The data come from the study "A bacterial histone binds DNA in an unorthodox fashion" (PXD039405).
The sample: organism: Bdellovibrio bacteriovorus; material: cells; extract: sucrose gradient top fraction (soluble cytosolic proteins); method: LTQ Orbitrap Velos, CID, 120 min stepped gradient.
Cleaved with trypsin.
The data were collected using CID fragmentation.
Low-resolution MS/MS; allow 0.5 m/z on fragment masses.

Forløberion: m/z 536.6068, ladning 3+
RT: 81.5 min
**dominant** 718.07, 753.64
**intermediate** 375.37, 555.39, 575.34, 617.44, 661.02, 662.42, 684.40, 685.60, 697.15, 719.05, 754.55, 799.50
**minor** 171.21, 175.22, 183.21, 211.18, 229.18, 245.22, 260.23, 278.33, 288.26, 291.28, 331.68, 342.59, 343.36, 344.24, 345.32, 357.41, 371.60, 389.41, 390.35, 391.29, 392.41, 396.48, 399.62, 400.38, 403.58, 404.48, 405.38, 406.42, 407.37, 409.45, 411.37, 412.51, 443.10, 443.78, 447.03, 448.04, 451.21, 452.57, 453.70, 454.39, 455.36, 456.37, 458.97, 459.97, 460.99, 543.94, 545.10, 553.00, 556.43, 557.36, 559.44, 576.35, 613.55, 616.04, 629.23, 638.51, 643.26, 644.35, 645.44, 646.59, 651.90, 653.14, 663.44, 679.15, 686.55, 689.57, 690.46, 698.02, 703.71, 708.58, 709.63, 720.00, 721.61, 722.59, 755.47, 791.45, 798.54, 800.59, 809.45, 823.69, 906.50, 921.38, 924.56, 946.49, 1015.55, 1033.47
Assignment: RVAEVEDFSAESIR
Reliability: 99%
Modified residues: none | Error: +2.2 ppm | Bonds covered: 9 of 13 | Source protein: PilZ domain-containing protein (B9G79_03855, A0A1Z3N5S4) | Species: Bdellovibrio bacteriovorus | Precursor neutral mass: 1606.799 Da | Order not fixed by the main ion series: R1-E4, I13-R14
Fragment matches: 662.42 [y6] | 575.34 [y5] | 799.50 [b7] | 684.40 [b6] | 617.44 [b11++] | 375.37 [y3] | 555.39 [b5] | 661.02 [b12++] | 456.37 [b4] | 405.38 [y7++] | 400.38 [b7++] | 576.35 [y5 13C] | 946.49 [b8] | 663.44 [y6 13C] | 288.26 [y2] | 800.59 [b7 13C] | 553.00 [b10++] | 644.35 [y6-H2O] | 809.45 [y7] | 906.50 [y8-H2O] | 556.43 [b5 13C] | 924.56 [y8]